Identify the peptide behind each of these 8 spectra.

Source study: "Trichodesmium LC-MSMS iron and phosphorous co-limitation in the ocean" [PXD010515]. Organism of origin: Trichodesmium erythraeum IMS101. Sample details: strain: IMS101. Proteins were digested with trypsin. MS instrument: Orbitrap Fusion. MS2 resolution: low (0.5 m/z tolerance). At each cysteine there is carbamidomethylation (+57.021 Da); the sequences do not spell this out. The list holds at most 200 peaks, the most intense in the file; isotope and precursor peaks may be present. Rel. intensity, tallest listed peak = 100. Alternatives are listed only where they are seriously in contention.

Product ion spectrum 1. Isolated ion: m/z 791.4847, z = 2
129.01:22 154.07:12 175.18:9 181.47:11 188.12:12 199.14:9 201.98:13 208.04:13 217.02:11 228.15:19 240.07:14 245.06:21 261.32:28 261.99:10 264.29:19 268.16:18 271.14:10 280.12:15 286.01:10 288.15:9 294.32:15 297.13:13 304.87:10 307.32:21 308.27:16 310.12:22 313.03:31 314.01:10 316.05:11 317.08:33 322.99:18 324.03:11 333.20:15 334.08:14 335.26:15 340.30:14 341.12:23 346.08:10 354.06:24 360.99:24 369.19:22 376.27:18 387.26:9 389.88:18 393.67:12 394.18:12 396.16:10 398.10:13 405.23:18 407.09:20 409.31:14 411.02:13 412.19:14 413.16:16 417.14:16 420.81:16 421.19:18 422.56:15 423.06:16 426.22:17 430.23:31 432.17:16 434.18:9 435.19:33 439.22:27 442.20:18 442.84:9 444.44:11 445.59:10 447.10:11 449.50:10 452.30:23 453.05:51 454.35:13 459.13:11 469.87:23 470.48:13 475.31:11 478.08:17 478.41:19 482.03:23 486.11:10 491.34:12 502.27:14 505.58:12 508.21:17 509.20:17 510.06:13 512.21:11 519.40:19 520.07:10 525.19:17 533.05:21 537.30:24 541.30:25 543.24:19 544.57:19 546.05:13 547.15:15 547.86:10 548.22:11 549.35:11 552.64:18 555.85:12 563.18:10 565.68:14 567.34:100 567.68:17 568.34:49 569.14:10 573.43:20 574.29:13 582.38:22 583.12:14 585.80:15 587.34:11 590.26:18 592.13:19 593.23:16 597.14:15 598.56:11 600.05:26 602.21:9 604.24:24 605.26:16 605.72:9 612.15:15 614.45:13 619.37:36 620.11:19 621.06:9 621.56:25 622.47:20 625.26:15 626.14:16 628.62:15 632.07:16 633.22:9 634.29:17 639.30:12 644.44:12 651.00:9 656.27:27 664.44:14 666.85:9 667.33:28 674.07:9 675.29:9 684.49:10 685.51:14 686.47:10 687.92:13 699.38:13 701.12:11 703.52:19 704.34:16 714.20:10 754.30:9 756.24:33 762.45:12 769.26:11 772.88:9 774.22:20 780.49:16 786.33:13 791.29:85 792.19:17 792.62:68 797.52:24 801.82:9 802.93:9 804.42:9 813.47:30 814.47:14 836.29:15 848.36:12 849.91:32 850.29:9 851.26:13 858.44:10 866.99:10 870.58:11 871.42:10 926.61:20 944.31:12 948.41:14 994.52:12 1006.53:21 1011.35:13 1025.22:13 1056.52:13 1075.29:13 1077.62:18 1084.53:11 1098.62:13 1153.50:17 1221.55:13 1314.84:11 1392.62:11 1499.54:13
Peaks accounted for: y_5 = 567.34 | y_7 +FV = 813.47 | y_8 +L = 926.61 | b_3 +SDN = 317.08 | b_4 +L = 430.23 | b_5 +L = 543.24 | b_6 +I = 656.27 | y_4-H2O = 452.30 | y_5-H2O = 549.35 | b_4-H2O = 412.19 | b_4-NH3 = 413.16 | b_5-H2O = 525.19 | b_6-NH3 = 639.30 | y_7 iso1 = 814.47
Top candidate: SDNLLILFVPPILK - confident, 99%
Calculated monoisotopic mass: 1580.9542 Da; Intensity explained: 11%; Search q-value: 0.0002; Taxon: Trichodesmium erythraeum; Order not shown by the fragments: S1-N3, F8-V9, P10-K14

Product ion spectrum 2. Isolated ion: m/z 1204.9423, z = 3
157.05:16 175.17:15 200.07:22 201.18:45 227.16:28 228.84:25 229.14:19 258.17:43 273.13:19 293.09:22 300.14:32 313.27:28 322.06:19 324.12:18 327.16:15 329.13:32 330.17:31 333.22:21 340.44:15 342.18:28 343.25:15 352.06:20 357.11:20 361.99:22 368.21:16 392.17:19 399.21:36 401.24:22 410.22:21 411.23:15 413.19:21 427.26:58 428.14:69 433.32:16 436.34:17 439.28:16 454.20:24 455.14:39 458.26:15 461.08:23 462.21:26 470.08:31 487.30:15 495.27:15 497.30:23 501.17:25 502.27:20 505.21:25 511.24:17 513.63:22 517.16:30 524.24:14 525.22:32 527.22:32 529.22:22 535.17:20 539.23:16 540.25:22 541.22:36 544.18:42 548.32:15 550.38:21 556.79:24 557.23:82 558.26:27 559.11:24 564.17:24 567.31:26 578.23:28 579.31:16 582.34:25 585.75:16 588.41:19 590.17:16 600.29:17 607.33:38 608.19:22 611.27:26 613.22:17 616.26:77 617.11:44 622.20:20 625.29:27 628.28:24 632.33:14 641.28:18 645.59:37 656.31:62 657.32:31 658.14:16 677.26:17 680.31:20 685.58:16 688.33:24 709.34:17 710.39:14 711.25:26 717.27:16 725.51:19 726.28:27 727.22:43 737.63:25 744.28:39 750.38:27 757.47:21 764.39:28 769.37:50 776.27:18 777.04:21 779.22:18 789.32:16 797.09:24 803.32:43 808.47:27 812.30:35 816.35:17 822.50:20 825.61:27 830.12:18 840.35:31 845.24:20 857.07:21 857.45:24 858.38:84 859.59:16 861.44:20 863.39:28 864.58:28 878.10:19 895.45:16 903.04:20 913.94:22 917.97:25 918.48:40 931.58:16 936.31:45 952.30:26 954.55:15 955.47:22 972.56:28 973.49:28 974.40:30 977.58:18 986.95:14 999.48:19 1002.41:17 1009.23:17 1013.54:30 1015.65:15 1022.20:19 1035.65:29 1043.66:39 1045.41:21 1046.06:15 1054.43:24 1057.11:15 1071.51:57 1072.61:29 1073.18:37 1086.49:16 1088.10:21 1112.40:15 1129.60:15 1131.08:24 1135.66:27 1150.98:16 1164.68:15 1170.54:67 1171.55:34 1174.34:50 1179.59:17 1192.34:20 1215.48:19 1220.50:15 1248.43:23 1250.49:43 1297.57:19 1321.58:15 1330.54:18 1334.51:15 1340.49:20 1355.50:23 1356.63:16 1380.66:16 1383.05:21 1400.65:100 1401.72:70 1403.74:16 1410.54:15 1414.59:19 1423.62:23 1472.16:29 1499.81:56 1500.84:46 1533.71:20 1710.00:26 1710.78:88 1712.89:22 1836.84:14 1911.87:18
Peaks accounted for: y_1 +R = 175.17 | y_3 +YY = 501.17 | y_4 +D = 616.26 | y_5 +K = 744.28 | y_6 +L = 857.45 | y_7 +D = 972.56 | y_8 +V = 1071.51 | y_9 +V = 1170.54 | y_11 +TE = 1400.65 | y_12 +V = 1499.81 | y_14 +PI = 1710.00 | y_19²⁺ = 1129.60 | b_2 +DI = 229.14 | b_3 +A = 300.14 | b_4 +Q = 428.14 | b_5 +E = 557.23 | b_6 +V = 656.31 | b_7 +I = 769.37 | b_17²⁺ = 895.45 | y_1-H2O = 157.05 | y_5-H2O = 726.28 | b_5-H2O = 539.23 | b_31-H2O²⁺ = 1710.78 | a_2 = 201.18 | b_5 iso1 = 558.26 | b_6 iso1 = 657.32 | y_8 iso1 = 1072.61 | y_9 iso1 = 1171.55 | y_11 iso1 = 1401.72 | y_12 iso1 = 1500.84
Top candidate: DIAQEVISTLGNNGTFENPIVTEVVDLKDYYR - confident, 99%
Calculated monoisotopic mass: 3611.7995 Da; Intensity explained: 25%; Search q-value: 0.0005; Taxon: Trichodesmium erythraeum; Order not shown by the fragments: D1-I2, S8-N13, G14-E17, P19-I20, T22-E23

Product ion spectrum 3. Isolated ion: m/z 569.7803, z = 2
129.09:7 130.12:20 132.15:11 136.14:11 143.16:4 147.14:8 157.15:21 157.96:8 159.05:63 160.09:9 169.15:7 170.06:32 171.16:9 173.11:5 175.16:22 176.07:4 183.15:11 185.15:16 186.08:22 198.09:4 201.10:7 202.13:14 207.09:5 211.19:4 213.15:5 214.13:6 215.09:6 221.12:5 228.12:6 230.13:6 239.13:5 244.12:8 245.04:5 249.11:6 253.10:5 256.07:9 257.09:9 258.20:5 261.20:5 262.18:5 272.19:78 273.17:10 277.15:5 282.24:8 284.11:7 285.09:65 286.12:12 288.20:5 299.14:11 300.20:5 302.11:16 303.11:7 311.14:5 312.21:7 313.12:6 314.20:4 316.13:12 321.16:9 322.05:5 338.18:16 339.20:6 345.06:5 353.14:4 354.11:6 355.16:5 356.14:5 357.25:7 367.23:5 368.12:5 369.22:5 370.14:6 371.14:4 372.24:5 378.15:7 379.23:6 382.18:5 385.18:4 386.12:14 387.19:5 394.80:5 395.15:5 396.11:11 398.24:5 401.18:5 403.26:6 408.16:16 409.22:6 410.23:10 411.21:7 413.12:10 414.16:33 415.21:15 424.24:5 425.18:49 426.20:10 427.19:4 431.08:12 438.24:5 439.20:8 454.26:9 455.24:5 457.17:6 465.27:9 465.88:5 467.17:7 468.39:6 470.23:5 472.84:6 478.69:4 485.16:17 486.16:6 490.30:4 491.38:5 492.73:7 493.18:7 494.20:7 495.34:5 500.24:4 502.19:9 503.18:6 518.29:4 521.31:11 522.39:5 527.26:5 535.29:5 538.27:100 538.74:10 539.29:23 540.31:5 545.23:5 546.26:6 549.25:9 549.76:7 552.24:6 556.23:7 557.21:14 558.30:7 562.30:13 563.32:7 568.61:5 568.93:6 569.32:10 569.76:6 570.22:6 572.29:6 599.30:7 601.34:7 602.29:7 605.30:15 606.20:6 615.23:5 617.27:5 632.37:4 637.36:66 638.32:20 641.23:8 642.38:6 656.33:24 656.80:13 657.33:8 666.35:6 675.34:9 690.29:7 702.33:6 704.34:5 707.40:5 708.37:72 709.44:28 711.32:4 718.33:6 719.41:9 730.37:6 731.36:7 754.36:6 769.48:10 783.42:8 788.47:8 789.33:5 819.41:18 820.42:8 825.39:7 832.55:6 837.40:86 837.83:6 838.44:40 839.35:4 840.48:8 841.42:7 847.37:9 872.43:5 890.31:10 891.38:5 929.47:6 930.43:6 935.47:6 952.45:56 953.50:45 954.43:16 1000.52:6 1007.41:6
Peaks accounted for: y_1 +R = 175.16 | y_2 +Y = 338.18 | y_3 +S = 425.18 | y_4 +I = 538.27 | y_5 +V = 637.36 | y_6 +A = 708.37 | y_7 +E = 837.40 | y_8 +D = 952.45 | b_2 +WD = 302.11 | b_3 +E = 431.08 | b_4 +A = 502.19 | y_2-NH3 = 321.16 | y_3-NH3 = 408.16 | y_7-H2O = 819.41 | b_2-H2O = 284.11 | b_3-H2O = 413.12 | immonium Y = 136.14 | y_3-NH3 iso1 = 409.22 | y_3 iso1 = 426.20 | y_5 iso1 = 638.32 | y_6 iso1 = 709.44
Top candidate: WDEAVISYR - confident, 99%
Calculated monoisotopic mass: 1137.5455 Da; Intensity explained: 28%; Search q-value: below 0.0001; Taxon: Trichodesmium erythraeum; Order not shown by the fragments: none

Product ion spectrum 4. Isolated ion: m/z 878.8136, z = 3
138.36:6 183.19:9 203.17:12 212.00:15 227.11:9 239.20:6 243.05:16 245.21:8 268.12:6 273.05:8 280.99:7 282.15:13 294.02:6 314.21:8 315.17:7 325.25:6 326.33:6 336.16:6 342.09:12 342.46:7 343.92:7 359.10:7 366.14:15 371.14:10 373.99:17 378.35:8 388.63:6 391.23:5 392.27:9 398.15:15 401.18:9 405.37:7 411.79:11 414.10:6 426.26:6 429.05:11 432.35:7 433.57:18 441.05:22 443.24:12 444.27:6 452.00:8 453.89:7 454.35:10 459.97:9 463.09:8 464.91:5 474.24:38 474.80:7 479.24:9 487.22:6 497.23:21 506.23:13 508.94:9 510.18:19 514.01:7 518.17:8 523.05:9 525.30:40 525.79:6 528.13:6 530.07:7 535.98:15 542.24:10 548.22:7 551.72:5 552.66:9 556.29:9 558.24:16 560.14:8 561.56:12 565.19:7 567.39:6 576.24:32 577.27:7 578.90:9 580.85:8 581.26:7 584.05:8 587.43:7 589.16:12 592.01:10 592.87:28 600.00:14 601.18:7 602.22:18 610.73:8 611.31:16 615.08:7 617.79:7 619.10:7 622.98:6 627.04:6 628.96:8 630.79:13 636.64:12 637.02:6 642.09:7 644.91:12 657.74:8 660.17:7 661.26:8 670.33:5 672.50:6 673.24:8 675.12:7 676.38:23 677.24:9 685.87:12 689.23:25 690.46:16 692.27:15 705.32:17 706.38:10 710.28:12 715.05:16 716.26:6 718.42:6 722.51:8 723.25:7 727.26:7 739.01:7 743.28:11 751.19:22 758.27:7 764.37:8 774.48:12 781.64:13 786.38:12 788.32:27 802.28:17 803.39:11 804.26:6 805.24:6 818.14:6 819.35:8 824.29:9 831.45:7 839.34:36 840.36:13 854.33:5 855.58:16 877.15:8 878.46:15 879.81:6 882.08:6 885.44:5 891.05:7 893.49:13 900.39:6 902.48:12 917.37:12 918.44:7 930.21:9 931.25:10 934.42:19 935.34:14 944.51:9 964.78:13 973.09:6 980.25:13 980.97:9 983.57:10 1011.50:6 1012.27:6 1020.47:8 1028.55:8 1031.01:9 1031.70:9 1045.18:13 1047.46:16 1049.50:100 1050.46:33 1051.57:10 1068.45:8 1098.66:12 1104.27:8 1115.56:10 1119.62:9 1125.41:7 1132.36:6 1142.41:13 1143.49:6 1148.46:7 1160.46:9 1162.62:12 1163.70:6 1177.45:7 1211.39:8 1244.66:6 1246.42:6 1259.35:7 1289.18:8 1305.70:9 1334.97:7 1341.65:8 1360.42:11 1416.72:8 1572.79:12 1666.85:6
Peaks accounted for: y_4 = 474.24 | y_5 +D = 589.16 | y_6 +S = 676.38 | y_7 +Y = 839.34 | y_9 +PL = 1049.50 | y_9²⁺ = 525.30 | y_10 +L = 1162.62 | b_2 +LE = 243.05 | b_5 +SVE = 558.24 | b_6 +F = 705.32 | b_9 +DNI = 1047.46 | b_10 +L = 1160.46 | b_17²⁺ = 980.25 | b_22²⁺ = 1244.66 | b_7-H2O = 802.28 | b_8-NH3 = 917.37 | b_12-H2O = 1341.65 | a_4 = 401.18 | y_6 iso1 = 677.24 | b_6 iso1 = 706.38 | b_7-H2O iso1 = 803.39 | y_7 iso1 = 840.36 | b_8-NH3 iso1 = 918.44 | y_9 iso1 = 1050.46 | y_10 iso1 = 1163.70
Top candidate: LESVEFDNILAQLLPLYSDLLTK - confident, 99%
Calculated monoisotopic mass: 2633.4204 Da; Intensity explained: 23%; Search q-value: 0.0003; Taxon: Trichodesmium erythraeum; Order not shown by the fragments: L1-E2, S3-E5, D7-I9, A11-L13, P15-L16, L20-T22

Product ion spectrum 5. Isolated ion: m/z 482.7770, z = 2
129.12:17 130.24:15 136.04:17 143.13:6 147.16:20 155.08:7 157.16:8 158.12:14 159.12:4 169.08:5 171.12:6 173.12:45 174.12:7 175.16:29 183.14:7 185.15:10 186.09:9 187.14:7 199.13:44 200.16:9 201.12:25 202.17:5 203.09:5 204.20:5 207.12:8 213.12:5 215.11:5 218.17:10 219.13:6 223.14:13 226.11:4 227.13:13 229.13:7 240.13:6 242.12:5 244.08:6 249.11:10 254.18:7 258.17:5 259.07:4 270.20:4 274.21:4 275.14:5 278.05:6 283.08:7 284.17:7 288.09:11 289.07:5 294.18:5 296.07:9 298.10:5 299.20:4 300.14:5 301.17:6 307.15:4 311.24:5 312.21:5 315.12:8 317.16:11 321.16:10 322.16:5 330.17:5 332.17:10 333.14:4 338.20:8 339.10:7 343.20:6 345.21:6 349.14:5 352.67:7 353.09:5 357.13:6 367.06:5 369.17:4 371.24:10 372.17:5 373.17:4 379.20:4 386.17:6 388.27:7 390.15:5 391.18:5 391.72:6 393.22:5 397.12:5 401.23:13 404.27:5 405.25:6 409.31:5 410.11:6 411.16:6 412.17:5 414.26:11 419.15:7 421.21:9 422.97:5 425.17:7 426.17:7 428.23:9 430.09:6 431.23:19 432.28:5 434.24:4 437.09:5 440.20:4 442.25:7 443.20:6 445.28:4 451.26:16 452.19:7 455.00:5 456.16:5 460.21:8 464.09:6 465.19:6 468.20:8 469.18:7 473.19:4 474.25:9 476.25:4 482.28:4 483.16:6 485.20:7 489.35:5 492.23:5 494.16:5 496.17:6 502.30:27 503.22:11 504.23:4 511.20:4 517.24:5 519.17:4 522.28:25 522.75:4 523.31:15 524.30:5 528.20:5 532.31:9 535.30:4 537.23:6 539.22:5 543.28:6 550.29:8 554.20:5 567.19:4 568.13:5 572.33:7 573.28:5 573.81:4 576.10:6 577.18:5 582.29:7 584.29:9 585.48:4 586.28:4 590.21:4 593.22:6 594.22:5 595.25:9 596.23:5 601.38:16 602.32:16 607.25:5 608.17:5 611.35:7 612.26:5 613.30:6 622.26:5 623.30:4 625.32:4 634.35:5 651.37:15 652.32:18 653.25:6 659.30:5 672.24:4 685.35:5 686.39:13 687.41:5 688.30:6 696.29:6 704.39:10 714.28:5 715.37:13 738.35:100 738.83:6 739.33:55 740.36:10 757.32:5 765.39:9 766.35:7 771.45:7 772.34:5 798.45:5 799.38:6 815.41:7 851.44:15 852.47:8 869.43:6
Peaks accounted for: y_1 +R = 175.16 | y_2 +Y = 338.20 | y_3 +I = 451.26 | y_4 +A = 522.28 | y_5 +E = 651.37 | y_6 +S = 738.35 | y_7 +L = 851.44 | b_2 +LL = 227.13 | y_1-NH3 = 158.12 | y_2-NH3 = 321.16 | a_2 = 199.13 | immonium Y = 136.04 | y_3 iso1 = 452.19 | y_7 iso1 = 852.47
Top candidate: LLSEAIYR - confident, 99%
Calculated monoisotopic mass: 963.5389 Da; Intensity explained: 19%; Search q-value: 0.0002; Taxon: Trichodesmium erythraeum; Order not shown by the fragments: none

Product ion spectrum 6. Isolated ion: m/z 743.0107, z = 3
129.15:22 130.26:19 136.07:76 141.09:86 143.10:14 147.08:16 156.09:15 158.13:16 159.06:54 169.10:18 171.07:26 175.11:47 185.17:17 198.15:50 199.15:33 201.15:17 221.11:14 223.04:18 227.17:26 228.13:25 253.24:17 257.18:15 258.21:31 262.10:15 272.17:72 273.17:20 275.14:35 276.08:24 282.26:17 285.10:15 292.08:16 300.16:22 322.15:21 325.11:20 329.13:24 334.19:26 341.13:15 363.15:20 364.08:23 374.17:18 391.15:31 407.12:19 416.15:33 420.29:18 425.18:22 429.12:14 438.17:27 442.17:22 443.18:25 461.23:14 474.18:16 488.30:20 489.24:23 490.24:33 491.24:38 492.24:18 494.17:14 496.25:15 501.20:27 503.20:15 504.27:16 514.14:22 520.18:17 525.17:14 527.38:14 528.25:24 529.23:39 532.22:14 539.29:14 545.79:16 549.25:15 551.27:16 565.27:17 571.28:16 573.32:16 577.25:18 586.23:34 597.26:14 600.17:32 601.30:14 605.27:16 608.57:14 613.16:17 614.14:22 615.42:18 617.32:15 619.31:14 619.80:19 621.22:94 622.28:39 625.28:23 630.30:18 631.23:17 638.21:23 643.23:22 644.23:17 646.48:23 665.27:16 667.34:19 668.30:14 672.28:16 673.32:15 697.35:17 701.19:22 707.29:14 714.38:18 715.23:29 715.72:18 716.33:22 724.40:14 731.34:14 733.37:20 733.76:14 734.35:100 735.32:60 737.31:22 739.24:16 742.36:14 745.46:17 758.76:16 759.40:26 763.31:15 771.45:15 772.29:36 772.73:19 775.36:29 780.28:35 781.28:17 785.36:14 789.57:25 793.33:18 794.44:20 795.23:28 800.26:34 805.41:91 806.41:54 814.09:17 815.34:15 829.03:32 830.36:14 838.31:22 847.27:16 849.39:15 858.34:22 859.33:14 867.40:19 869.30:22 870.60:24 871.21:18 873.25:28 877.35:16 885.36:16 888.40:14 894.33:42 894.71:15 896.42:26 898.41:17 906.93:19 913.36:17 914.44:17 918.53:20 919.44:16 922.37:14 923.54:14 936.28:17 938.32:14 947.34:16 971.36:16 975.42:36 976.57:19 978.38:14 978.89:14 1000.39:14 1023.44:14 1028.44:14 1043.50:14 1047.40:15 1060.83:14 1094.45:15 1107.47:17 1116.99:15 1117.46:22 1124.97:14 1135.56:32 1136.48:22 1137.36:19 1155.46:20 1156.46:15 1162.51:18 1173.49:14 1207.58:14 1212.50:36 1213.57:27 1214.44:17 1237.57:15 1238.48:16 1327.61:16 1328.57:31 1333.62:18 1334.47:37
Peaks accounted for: y_1 +R = 175.11 | y_3 +SE = 391.15 | y_4 +E = 520.18 | y_5 +T = 621.22 | y_6 +I = 734.35 | y_7 +A = 805.41 | y_8 +L = 918.53 | y_9 +G = 975.42 | y_10 +C = 1135.56 | y_12 +PT = 1333.62 | y_12²⁺ = 667.34 | y_14²⁺ +AL = 759.40 | b_5 = 613.16 | b_8 +PAL = 894.33 | y_4-NH3 = 503.20 | b_3-H2O = 364.08 | b_7-H2O = 763.31 | a_2 = 223.04 | immonium Y = 136.07 | y_5 iso1 = 622.28 | y_6 iso1 = 735.32 | y_7 iso1 = 806.41 | y_9 iso1 = 976.57 | y_10 iso1 = 1136.48
Top candidate: YSMACPALPTCGLAITESER - confident, 99%
Calculated monoisotopic mass: 2226.0119 Da; Intensity explained: 20%; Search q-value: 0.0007; Taxon: Trichodesmium erythraeum; Order not shown by the fragments: Y1-C5, A7-L8, P9-T10, S18-E19

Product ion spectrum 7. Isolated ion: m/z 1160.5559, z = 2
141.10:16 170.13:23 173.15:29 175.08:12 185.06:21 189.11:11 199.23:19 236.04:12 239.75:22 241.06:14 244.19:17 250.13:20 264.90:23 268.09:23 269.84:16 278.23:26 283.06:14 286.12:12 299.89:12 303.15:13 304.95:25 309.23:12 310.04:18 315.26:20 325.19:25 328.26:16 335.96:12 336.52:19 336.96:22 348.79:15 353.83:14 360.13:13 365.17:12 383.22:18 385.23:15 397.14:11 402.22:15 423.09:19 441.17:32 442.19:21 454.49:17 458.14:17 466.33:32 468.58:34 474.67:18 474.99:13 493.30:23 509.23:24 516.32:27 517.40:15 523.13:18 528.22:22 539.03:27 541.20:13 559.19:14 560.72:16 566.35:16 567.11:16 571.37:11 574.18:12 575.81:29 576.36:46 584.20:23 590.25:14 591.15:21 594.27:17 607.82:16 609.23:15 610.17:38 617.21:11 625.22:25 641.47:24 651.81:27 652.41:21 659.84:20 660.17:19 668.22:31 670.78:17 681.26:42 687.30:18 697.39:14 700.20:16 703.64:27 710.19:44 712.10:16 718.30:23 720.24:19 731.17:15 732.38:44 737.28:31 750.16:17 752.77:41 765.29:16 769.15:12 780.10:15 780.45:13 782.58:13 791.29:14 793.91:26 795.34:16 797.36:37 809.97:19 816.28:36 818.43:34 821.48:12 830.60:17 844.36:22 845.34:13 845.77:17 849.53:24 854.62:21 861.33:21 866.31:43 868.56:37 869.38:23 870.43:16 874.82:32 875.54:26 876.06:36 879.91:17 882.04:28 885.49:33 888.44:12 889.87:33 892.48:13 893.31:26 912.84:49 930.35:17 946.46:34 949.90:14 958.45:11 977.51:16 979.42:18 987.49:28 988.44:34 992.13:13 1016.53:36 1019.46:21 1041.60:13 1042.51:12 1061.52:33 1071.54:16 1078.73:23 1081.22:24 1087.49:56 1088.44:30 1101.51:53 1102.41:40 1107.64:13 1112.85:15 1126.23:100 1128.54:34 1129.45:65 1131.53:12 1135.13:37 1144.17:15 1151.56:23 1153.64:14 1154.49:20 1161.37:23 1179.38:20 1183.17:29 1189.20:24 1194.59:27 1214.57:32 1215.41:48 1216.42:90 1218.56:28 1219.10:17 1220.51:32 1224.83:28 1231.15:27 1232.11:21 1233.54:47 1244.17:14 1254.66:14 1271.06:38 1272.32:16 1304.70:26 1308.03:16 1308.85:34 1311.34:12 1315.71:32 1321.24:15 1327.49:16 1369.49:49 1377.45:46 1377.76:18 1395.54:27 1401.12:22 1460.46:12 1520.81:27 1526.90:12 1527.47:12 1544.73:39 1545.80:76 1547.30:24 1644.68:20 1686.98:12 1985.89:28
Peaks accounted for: y_1 +R = 175.08 | y_2 +K = 303.15 | y_3 +Y = 466.33 | y_5 +AD = 652.41 | y_6 +I = 765.29 | y_10 = 1214.57 | y_13 +GCI = 1544.73 | y_18 = 1985.89 | b_2 +NY = 278.23 | b_6 = 576.36 | b_6-NH3 = 559.19 | b_7-NH3 = 660.17 | b_9-NH3 = 816.28 | a_2 = 250.13 | p-H2O²⁺ = 1151.56
Top candidate: NYGSPGTVGCIATYNIADYKR - probable, 90%
Calculated monoisotopic mass: 2319.0954 Da; Intensity explained: 8%; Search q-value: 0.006; Taxon: Trichodesmium erythraeum; Order not shown by the fragments: N1-Y2, S4-G6, T7-V8, G9-I11, A12-N15, A17-D18

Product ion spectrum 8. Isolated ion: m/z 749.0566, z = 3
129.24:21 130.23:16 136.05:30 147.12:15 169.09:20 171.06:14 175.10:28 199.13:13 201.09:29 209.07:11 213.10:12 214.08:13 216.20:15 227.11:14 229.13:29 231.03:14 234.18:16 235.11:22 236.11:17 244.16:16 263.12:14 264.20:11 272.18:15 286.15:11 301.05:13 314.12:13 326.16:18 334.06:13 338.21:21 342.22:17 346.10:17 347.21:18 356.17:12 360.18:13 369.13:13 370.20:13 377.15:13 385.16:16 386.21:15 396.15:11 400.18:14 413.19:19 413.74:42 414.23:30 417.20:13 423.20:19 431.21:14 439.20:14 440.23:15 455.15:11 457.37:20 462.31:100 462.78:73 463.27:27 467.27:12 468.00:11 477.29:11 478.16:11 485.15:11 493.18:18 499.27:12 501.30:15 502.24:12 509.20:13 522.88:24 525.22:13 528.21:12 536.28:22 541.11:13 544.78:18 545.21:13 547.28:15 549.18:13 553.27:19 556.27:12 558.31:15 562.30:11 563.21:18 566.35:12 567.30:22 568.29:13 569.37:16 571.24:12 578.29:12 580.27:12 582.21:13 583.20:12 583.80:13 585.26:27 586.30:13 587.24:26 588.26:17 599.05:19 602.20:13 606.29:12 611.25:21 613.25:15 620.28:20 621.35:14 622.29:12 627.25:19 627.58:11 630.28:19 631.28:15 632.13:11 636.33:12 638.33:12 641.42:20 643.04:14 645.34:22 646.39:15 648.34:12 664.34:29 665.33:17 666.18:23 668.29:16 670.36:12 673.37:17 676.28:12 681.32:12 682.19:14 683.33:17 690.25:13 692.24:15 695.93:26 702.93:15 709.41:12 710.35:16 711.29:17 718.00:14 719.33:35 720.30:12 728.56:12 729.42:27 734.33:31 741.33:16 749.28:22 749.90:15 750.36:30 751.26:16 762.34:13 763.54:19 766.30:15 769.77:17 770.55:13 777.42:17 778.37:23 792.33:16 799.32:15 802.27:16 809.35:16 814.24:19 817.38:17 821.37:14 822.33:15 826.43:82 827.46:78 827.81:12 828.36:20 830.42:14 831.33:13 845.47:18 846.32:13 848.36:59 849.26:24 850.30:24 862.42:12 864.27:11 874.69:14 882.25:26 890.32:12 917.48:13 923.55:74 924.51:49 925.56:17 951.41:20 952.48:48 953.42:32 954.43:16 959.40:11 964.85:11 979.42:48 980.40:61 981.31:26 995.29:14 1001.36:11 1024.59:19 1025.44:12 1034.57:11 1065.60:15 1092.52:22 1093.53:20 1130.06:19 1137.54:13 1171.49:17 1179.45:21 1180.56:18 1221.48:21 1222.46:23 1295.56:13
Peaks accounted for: y_1 +K = 147.12 | y_4 +LQL = 501.30 | y_6 +VE = 729.42 | y_7 +P = 826.43 | y_7²⁺ = 413.74 | y_8 +P = 923.55 | y_8²⁺ = 462.31 | y_9 +T = 1024.59 | b_2 +VY = 263.12 | b_5 +FTH = 648.34 | b_6 +A = 719.33 | b_7 +E = 848.36 | b_8 +M = 979.42 | b_9 +L = 1092.52 | b_10 +E = 1221.48 | b_10²⁺ = 611.25 | b_4-H2O = 493.18 | a_2 = 235.11 | y_5 or b_5-H2O = 630.28 | immonium Y = 136.05 | b_6 iso1 = 720.30 | b_7 iso1 = 849.26 | y_8 iso1 = 924.51 | y_9 iso1 = 1025.44
Top candidate: VYFTHAEMLETPPVELQLK - confident, 99%
Calculated monoisotopic mass: 2244.1500 Da; Intensity explained: 21%; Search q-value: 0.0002; Taxon: Trichodesmium erythraeum; Order not shown by the fragments: V1-Y2, F3-H5, V14-E15, L16-L18